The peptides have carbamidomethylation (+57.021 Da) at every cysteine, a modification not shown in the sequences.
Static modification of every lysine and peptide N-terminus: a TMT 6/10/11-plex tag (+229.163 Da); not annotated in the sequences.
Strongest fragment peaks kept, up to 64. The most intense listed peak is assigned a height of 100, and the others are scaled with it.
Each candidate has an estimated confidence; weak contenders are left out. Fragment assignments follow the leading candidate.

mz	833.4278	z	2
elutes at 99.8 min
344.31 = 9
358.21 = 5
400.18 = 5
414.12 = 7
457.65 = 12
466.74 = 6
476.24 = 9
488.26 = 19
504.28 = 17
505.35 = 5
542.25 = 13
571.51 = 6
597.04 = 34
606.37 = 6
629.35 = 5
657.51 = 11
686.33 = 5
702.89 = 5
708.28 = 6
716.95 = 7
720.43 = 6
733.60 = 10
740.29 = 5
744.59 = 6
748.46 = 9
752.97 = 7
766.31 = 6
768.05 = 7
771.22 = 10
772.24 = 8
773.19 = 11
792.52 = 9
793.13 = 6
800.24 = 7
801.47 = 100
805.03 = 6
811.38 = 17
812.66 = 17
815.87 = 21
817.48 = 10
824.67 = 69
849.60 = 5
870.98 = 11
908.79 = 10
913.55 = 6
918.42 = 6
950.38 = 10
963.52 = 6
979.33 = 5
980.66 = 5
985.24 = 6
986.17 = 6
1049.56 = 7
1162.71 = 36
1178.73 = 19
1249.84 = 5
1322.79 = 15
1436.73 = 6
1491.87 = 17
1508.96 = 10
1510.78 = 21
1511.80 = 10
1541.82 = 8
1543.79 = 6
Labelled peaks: b1 344.31, a2 476.24, y4 488.26, b2 504.28, b2 iso1 505.35, a4 720.43, b4 748.46, y7 817.48, parent-H2O^2 824.67, b5 849.60, y8 918.42, b6 950.38, b7 1049.56, y10 1162.71, b8 1178.73, b9 1249.84, y11 1322.79, b11 1491.87
Peptide call: NCPFTTVEALER (0.99)
Modified residues: only the fixed ones
Formula: C69[13C]4H117N18[15N]O23S
Precursor mass error: +0.9 ppm
Share of listed intensity explained: 35%
Backbone bonds with an ion: 9 of 11
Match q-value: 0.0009
From protein: Pyruvate:ferredoxin oxidoreductase (PAPYR_12211, A0ABQ8U3W5)
Residues: 1228-1239
Organism: Paratrimastix pyriformis
Cleavage: one end was not made by the enzyme
Residues whose order the peaks leave open: P3-F4, L10-E11

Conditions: The sample material stems from Paratrimastix pyriformis. Experimental condition: material: cells; tmt channels: differential centrifugation subcellular fractions (LOPIT). Proteolysis was carried out with trypsin. Spectra from Orbitrap Fusion, fragmentation method CID. Fragment masses are of low resolution, good to about 0.5 m/z.